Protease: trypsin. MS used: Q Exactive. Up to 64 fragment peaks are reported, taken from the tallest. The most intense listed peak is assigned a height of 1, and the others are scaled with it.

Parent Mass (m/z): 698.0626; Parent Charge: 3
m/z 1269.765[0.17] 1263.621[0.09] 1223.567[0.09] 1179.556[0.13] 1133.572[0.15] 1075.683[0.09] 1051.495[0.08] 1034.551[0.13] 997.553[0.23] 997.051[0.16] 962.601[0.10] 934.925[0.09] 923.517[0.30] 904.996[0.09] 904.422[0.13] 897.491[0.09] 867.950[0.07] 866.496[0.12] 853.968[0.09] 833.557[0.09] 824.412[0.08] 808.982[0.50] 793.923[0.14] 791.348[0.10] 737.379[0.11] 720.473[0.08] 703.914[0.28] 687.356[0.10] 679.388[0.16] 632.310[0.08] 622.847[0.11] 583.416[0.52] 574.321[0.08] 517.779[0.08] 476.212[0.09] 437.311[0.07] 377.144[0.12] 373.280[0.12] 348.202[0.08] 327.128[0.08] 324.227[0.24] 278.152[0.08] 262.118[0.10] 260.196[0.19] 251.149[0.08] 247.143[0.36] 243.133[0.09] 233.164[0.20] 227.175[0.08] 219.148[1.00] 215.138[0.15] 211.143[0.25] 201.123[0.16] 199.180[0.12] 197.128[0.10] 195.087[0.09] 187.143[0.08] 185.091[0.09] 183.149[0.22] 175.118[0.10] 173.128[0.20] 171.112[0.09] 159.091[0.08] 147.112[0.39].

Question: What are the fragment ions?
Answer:
* 147.112 = y1 +K
* 260.196 = y2 +I
* 373.280 = y3 +L
* 187.143 = y3^2
* 583.416 = y5 +PL
* 720.473 = y6 +H
* 833.557 = y7 +L
* 962.601 = y8 +E
* 1075.683 = y9 +L
* 1269.765 = y11 +GH
* 703.914 = y12^2 +H
* 808.982 = y14^2 +PI
* 866.496 = y15^2 +D
* 923.517 = y16^2 +N
* 997.051 = y17^2 +F
* 247.143 = b2 +VF
* 476.212 = b4 +ND
* 219.148 = a2
* 183.149 = internal PI-CO
* 195.087 = internal HG
* 199.180 = internal LL-CO
* 211.143 = internal PI
* 215.138 = internal LE-CO
* 227.175 = internal LL
* 243.133 = internal LE
* 251.149 = internal IH
* 262.118 = internal FN
* 324.227 = internal PLL
* 327.128 = internal NDP
* 348.202 = internal PIH
* 377.144 = internal FND
* 437.311 = internal PLLI
* 997.553 = y17^2 isotope

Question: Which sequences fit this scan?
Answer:
1) VFNDPIHGHLELHPLLIK	99%

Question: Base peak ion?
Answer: The signal at m/z 219.148 corresponds to a2, namely the first 2 residues (VF), charge 1+, minus CO.

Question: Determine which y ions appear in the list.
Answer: y1, y2, y3, y5, y6, y7, y8, y9, y11, y12, y14, y15, y16 and y17.